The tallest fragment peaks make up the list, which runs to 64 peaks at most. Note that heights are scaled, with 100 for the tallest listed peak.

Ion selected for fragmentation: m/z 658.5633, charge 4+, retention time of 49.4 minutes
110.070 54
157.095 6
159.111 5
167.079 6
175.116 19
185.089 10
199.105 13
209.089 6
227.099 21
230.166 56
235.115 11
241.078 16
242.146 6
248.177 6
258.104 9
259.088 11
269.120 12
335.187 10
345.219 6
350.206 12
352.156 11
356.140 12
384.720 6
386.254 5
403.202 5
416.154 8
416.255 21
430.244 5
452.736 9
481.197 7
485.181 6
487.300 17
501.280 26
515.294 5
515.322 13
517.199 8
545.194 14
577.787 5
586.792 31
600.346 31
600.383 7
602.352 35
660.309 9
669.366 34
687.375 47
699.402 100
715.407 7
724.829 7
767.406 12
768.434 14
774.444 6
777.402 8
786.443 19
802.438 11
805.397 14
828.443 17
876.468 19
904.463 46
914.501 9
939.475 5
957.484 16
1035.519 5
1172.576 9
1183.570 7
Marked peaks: 175.116: y1 | 345.219: y3 | 416.255: y4 | 515.322: y5 | 602.352: y6 | 699.402: y7 | 350.206: y7^2 | 828.443: y8 | 957.484: y9 | 1183.570: y11 | 235.115: b2 | 805.397: b6 | 403.202: b6^2 | 904.463: b7 | 452.736: b7^2 | 1172.576: b11 | 586.792: b11^2 | 660.309: b12^2 | 724.829: b13^2 | 939.475: y9-18 | 577.787: b11-18^2 | 777.402: a6 | 876.468: a7 | 157.095: int. PS-28 | 167.079: int. PS-18 | 185.089: int. PS | 199.105: int. EP-28 | 209.089: int. EP-18 | 227.099: int. EP | 241.078: int. EE-18 | 242.146: int. VAA | 259.088: int. EE | 269.120: int. PGGG | 356.140: int. EPE | 416.154: int. PGGGM(ox) | 485.181: int. EPEE | 545.194: int. PGGGM(ox)E | 767.406: int. PDRWIV | 110.070: imm H
Sequence: HPDRWIVPGGGM(ox)EPEEEPSVAAVR 0.99
Mods: oxidation on M12; Mass error: -11.6 ppm; Precursor neutral mass: 2630.224 Da; Order not shown by the fragments: H1-P2, D3-I6, P8-G11, P14-E15, A22-V23

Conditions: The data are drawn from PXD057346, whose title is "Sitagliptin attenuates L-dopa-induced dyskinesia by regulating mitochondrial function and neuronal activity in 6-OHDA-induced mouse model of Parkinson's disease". Source organism: Mus musculus. The sample: run type: fraction series; material: striatum; mixed conditions: vehicle + L-dopa and sitagliptin + L-dopa; fraction: fraction 01. Protein cleavage by trypsin. The peptide ions were fragmented by HCD; the mass spectrometer was Orbitrap Exploris 240.